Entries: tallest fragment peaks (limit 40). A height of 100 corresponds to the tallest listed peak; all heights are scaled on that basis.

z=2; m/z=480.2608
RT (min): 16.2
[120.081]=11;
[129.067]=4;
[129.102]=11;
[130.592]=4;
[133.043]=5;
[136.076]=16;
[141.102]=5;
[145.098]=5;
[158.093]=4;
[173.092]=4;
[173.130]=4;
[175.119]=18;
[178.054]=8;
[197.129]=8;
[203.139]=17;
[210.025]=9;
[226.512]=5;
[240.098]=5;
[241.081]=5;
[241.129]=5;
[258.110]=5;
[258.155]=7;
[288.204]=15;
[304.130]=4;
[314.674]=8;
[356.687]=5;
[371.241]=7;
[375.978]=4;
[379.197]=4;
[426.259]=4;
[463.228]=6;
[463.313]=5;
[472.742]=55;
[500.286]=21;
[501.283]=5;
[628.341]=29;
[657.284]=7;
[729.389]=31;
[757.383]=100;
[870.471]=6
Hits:
1. TRLEQEIA [99%]
Elemental formula: C40H70N12O15
Precursor error: -1.4 ppm
Intensity explained: 51%
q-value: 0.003
Measured neutral mass: 958.507 Da
Cleavage: one end was not made by the enzyme
Assigned peaks:
757.383	b6
729.389	a6
628.341	b5
500.286	b4
203.139	y2
314.674	b5^2
258.155	b2
371.241	b3
870.471	b7
241.129	b2-17
240.098	int(EQ-18)
258.110	int(EQ)
379.197	b6^2

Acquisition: This one is from Homo sapiens. Experimental condition: material: pancreas, extracted amyloid fibrils; extract: HFIP-treated fibrils, SDS-PAGE gel band at hIAPP size, in-gel tryptic digest. Protein digestion was performed with trypsin. MS2 spectra: HCD, acquired on Q Exactive.